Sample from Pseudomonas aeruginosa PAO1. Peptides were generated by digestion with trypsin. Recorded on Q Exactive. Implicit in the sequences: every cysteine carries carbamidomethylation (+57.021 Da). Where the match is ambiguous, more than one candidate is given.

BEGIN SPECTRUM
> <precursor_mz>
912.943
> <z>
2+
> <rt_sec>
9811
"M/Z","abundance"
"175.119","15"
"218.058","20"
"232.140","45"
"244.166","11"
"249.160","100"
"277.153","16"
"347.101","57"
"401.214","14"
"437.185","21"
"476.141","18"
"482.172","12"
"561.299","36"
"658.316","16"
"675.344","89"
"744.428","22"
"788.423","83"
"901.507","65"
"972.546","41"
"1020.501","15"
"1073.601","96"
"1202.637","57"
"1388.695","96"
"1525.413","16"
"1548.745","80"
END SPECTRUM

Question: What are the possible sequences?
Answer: YICGEETALINSLEGR [0.99]

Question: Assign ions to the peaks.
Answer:
  175.119 y1+
  218.058 internal CG
  232.140 y2+
  249.160 a2+
  277.153 b2+
  347.101 internal CGE
  437.185 b3+
  476.141 internal CGEE
  561.299 y5+
  658.316 y6-NH3+
  675.344 y6+
  788.423 y7+
  901.507 y8+
  972.546 y9+
  1073.601 y10+
  1202.637 y11+
  1388.695 y13+
  1548.745 y14+

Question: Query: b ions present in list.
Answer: b2 and b3.